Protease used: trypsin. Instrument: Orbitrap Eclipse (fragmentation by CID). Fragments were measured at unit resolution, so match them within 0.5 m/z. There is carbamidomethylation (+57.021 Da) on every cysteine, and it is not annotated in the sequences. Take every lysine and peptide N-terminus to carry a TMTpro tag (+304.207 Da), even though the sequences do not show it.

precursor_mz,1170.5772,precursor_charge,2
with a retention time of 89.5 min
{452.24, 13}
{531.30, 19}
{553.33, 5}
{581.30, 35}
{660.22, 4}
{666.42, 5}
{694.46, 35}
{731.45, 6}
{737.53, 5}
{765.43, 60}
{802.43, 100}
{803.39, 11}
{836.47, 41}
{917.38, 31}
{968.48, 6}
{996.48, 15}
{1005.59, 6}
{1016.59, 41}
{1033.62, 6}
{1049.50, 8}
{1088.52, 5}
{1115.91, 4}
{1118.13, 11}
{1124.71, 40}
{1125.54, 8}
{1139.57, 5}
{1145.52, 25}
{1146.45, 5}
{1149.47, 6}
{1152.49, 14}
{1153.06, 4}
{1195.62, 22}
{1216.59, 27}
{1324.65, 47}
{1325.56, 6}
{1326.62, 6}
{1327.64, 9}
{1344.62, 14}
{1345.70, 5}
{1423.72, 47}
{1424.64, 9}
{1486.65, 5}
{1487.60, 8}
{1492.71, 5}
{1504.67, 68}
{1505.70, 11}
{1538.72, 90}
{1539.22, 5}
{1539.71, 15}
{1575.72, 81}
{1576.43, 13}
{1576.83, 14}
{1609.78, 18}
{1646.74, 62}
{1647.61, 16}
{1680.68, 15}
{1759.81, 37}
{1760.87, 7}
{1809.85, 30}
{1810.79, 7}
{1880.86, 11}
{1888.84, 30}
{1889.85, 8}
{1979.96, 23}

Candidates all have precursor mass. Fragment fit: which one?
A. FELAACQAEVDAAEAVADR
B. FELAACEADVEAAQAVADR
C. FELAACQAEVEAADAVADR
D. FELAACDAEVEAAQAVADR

The answer is FELAACQAEVDAAEAVADR, option A. How many b and y ions match? 30 for A, 18 for B, 24 for C and 17 for D.

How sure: 0.99
Peak annotations:
mz,ion
452.24,b1
531.30,y5
553.33,a2
581.30,b2
660.22,y6
666.42,a3
694.46,b3
731.45,y7
737.53,a4
765.43,b4
802.43,y8
803.39,y8 iso1
836.47,b5
917.38,y9
968.48,a6
996.48,b6
1016.59,y10
1124.71,b7
1125.54,b7 iso1
1145.52,y11
1146.45,y11 iso1
1195.62,b8
1216.59,y12
1324.65,b9
1325.56,b9 iso1
1326.62,y13-18
1327.64,y13-17
1344.62,y13
1345.70,y13 iso1
1423.72,b10
1424.64,b10 iso1
1486.65,y14-18
1487.60,y14-17
1504.67,y14
1505.70,y14 iso1
1538.72,b11
1575.72,y15
1609.78,b12
1646.74,y16
1647.61,y16 iso1
1680.68,b13
1759.81,y17
1760.87,y17 iso1
1809.85,b14
1810.79,b14 iso1
1880.86,b15
1888.84,y18
1889.85,y18 iso1
1979.96,b16